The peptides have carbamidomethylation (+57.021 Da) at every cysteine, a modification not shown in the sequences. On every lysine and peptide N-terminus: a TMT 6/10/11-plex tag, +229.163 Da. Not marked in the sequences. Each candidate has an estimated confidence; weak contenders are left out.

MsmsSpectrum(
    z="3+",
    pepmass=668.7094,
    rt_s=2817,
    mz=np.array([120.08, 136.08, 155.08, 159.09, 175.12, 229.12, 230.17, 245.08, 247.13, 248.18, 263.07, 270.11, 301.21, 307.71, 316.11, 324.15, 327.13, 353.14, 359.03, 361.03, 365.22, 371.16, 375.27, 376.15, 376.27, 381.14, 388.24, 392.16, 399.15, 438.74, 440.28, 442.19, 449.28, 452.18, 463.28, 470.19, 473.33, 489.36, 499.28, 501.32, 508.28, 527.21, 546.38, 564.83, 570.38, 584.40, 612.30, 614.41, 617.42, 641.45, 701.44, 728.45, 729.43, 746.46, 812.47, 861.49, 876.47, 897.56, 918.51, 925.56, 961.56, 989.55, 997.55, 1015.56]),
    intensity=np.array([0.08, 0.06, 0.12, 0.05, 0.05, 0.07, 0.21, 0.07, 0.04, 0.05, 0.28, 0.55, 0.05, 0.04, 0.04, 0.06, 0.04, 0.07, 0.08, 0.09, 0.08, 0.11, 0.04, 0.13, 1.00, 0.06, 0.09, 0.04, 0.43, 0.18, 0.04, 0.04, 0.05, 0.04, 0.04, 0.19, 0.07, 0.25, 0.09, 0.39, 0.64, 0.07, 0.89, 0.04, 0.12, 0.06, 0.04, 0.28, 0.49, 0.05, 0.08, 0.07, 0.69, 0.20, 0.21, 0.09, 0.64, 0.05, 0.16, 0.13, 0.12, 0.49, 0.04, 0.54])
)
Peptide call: ASILDM(ox)LPGDEAGIK
Posterior probability: 0.99
Modified residues: oxidation on M6; Formula: C82[13C]8H152N18[15N]2O28S; Theoretical neutral mass: 2003.1015 Da; Error: +2.4 ppm; Source protein: Peptide chain release factor 2 (prfB, A0A6P1ZCF1); Protein's organism: Oceanidesulfovibrio marinus
Marked peaks: {"internal PG": 155.08, "internal LD": 229.12, "cleaved tag": 230.17, "internal DE": 245.08, "internal DM(ox)": 263.07, "internal PGD": 270.11, "b1": 301.21, "internal DEA": 316.11, "y5-NH3²⁺": 365.22, "internal LDM(ox)": 376.15, "y1": 376.27, "b2": 388.24, "internal PGDE": 399.15, "internal PGDEA": 470.19, "a3": 473.33, "y2": 489.36, "y8-H2O²⁺": 499.28, "b3": 501.32, "y8²⁺": 508.28, "internal PGDEAG": 527.21, "y3": 546.38, "y9²⁺": 564.83, "b4": 614.41, "y4": 617.42, "a5": 701.44, "y5-H2O": 728.45, "b5": 729.43, "y5": 746.46, "b6-CH4SO": 812.47, "y6": 861.49, "b6": 876.47, "y7": 918.51, "b7-CH4SO": 925.56, "a7": 961.56, "b7": 989.55, "y8-H2O": 997.55, "y8": 1015.56}

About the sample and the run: Sample: Oceanidesulfovibrio marinus. Sample details: run type: fraction series; strain: CS1; material: cells. Protein cleavage by trypsin. The fragmentation method was HCD, and the measurements were made on Q Exactive Plus.